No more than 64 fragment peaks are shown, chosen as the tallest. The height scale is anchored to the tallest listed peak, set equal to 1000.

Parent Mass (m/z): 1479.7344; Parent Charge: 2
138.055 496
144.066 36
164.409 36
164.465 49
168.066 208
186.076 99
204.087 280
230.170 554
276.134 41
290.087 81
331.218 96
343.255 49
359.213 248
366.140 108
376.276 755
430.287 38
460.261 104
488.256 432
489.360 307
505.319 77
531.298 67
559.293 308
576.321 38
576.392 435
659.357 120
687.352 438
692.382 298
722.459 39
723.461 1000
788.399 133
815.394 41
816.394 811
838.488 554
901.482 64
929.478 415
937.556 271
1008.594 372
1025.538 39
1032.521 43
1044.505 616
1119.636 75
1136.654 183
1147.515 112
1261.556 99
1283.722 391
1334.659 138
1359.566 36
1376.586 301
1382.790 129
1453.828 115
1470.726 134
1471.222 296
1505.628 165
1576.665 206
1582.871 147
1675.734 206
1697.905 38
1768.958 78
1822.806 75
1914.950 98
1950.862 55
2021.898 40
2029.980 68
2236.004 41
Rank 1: (+229.16)-EEAQEIDCNDEAVFQAVDFSLK(+229.16)
Certainty: 99%
Mods: a TMT 6/10/11-plex tag on the N-terminus and a TMT 6/10/11-plex tag on K22 | Molecular formula: C123[13C]8H202N28[15N]2O45S | Calculated mass: 2957.4370 Da | Matched intensity: 83% | Measured neutral mass: 2957.454 Da
Matched peaks: 723.461 -> y4; 816.394 -> b5; 376.276 -> y1; 1044.505 -> b7; 230.170 -> cleaved tag; 838.488 -> y5; 687.352 -> b4; 576.392 -> y3; 488.256 -> b2; 929.478 -> b6; 1283.722 -> y9; 1008.594 -> y7; 559.293 -> b3; 489.360 -> y2; 1376.586 -> b10; 1471.222 -> parent-NH3^2; 937.556 -> y6; 359.213 -> b1; 1576.665 -> b12; 1675.734 -> b13; 1136.654 -> y8; 1505.628 -> b11; 1582.871 -> y12; 1470.726 -> parent-H2O^2; 788.399 -> a5; 1382.790 -> y10; 659.357 -> a4; 1453.828 -> y11; 1147.515 -> b8; 460.261 -> a2; 1261.556 -> b9; 1914.950 -> y15; 331.218 -> a1; 1822.806 -> b14; 1119.636 -> y8-NH3; 2029.980 -> y16; 531.298 -> a3; 901.482 -> a6; 1950.862 -> b15; 276.134 -> int(FQ); 2236.004 -> b18; 2021.898 -> b16; 1697.905 -> y13; 1359.566 -> b10-NH3

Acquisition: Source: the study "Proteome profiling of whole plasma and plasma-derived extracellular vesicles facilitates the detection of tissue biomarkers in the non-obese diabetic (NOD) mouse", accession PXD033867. Species of origin: Mus musculus. The sample: strain: NOD; fraction: HiRIEF fraction 02. The enzyme used for digestion was trypsin. Measured on Q Exactive HF (HCD).